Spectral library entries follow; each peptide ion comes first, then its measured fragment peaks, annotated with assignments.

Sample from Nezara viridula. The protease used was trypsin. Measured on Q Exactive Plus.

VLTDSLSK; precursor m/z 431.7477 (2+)
67.161 38
70.066 59
72.081 1000 immonium V
74.061 29 immonium T
84.045 26
84.081 38 immonium K-NH3
86.097 836 immonium L/I
98.985 53
102.055 43
129.102 87 y1-H2O
130.086 29 y1-NH3
147.113 75 y1
157.134 25
173.091 31
173.128 28 int(SL-CO)
175.119 44
185.129 25
185.165 826 a2
201.123 24 int(SL)
213.159 233 b2
215.139 28 int(LT)
216.134 35 y2-H2O
217.082 29 int(TD)
234.144 167 y2
262.150 24
286.102 37 int(TDS-H2O)
304.114 57 int(TDS)
347.228 42 y3
373.209 77 y7-H2O++
375.233 34
380.196 25
399.188 36
422.742 71 precursor-H2O++
434.260 136 y4
549.287 79 y5
632.333 30
650.334 679 y6
660.323 31
745.406 72 y7-H2O
763.419 161 y7
Assignment confidence: 99%

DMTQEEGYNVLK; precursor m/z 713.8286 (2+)
101.071 109 immonium Q
119.081 165
120.081 184
129.102 209 y1-H2O
130.086 145 y1-NH3
136.075 165 immonium Y
147.113 348 y1
158.092 183
171.076 423
186.087 207
201.123 181
212.103 141 int(TQ-H2O)
219.079 1000 a2
230.113 470 int(TQ)
247.074 621 b2
260.197 305 y2
263.138 155
330.111 202 b3-H2O
348.120 194 b3
349.154 140
359.264 124 y3
458.169 112 b4-H2O
473.306 242 y4
531.266 206 y9-H2O++
551.756 104
581.790 115 y10-H2O++
636.370 110 y5
664.355 185
693.392 580 y6
696.306 115
705.289 117
822.434 679 y7
893.424 119
933.460 162 y8-H2O
951.476 997 y8
978.393 119
1062.509 282 y9-NH3
1079.535 301 y9
1093.540 182
1180.587 314 y10
Assignment confidence: 99%